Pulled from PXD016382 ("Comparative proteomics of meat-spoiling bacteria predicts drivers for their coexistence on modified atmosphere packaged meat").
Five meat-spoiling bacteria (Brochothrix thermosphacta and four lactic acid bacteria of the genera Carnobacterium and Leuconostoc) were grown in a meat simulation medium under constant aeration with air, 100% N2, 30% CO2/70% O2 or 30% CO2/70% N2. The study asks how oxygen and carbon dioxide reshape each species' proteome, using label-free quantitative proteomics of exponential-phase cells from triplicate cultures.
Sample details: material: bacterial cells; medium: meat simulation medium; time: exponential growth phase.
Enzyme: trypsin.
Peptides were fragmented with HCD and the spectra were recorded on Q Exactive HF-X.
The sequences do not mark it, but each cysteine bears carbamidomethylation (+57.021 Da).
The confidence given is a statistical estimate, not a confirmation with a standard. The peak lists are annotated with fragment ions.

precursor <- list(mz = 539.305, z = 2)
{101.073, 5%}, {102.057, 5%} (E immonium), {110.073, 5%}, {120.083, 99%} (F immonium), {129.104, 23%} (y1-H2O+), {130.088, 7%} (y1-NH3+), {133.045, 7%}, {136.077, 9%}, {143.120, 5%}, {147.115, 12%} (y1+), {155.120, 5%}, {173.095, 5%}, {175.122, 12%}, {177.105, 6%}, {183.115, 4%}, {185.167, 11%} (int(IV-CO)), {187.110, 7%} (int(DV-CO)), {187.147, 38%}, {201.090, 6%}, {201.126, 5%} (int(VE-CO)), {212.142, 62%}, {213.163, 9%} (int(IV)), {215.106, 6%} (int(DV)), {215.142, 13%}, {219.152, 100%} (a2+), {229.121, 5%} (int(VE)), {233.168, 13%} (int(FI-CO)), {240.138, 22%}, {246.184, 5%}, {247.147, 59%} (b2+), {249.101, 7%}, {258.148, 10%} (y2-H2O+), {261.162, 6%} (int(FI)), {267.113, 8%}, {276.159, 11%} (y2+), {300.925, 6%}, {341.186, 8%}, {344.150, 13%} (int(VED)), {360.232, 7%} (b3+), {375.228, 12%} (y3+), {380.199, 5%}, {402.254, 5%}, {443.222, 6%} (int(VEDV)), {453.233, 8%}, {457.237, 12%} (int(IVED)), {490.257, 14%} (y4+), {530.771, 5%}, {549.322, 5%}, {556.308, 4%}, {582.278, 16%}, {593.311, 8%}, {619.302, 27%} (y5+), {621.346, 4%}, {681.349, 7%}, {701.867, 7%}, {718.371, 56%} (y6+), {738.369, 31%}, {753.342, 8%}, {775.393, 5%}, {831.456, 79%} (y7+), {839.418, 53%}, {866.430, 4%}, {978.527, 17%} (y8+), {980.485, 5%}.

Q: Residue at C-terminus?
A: The residue is lysine (K).

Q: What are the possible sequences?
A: VFIVEDVEK, probability 99%

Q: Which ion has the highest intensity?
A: That peak, m/z 219.152, is a2+: the first 2 residues (VF), charge 1+, minus CO.

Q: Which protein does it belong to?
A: DNA polymerase III subunit delta (holB, A0AAW9K3R7, Carnobacterium maltaromaticum), residues 113 to 121.

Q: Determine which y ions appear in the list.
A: y1, y2, y3, y4, y5, y6, y7 and y8.